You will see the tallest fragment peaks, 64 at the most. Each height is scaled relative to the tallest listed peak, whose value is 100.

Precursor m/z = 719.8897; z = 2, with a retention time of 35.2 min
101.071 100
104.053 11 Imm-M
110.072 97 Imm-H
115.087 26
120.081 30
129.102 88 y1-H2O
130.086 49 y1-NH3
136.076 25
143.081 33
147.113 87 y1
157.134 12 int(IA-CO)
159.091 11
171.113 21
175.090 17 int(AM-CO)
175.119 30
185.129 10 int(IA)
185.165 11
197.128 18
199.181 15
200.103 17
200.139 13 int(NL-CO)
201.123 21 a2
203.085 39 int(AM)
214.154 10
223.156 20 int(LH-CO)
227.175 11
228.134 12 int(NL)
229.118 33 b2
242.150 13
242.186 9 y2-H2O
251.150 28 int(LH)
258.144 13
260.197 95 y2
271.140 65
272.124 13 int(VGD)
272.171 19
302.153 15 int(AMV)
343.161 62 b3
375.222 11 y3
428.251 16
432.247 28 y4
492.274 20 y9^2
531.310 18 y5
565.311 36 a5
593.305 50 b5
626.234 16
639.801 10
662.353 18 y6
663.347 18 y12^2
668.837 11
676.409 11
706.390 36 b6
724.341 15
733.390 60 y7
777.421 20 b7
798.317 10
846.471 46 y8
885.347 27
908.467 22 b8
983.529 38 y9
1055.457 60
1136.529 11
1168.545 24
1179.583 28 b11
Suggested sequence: LDNLHIAMVGDLK, almost certain, 99%
PTMs: none | Monoisotopic mass: 1437.7650 Da | Precursor error: -0.1 ppm | Matched intensity: 63% | Backbone bonds with an ion: 12 of 12 | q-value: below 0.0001 | Residues the ladder does not order: none

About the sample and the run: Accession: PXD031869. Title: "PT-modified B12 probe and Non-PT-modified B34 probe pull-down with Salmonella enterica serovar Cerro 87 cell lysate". The material is from Salmonella enterica subsp. enterica serovar Cerro. The sample: strain: Cerro 87; material: cell lysate pull-down; medium: LB; treatment: PT-modified DNA probe B12 pull-down. Protein digestion was performed with trypsin. These spectra were measured on Q Exactive.